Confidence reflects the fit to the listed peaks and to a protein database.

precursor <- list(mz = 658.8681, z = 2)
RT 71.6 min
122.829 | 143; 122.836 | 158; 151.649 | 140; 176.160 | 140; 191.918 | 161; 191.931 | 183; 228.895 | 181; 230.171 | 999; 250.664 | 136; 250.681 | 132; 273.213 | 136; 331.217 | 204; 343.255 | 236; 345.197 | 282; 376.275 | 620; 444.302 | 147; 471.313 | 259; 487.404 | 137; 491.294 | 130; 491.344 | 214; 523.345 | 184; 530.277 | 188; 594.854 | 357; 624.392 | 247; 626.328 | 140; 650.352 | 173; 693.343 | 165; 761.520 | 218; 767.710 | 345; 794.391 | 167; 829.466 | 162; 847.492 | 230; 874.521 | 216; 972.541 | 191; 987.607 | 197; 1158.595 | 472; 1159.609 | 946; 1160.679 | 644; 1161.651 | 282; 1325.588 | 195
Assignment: [+229.1629]-DANYTFK[+229.1629]
ID confidence: high
Theoretical neutral mass: 1315.7178 Da | Precursor mass error: +2.9 ppm | Backbone bonds with an ion: 5 of 6 | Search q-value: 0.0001 | Measured neutral mass: 1315.722 Da | Order taken from the database: A2-N3
Assigned peaks: 230.171 intact tag, 376.275 y(1), 345.197 b(1), 624.392 y(3), 972.541 y(6), 530.277 b(3), 523.345 y(2), 650.352 p-NH3 2+, 794.391 b(5), 693.343 b(4)

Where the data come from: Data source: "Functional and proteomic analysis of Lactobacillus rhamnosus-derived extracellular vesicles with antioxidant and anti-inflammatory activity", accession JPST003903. Origin (species): Lacticaseibacillus rhamnosus. The sample: strain: BS-Pro-8 (KCTC 15876BP); material: bacterial vesicles (extracellular vesicles and cell-derived vesicles, pooled); method: TMT 6-plex, nano-LC C18, Orbitrap Exploris 480; tmt channels: extracellular vesicles and cell-derived vesicles. Protease used: trypsin. Frag. method: HCD.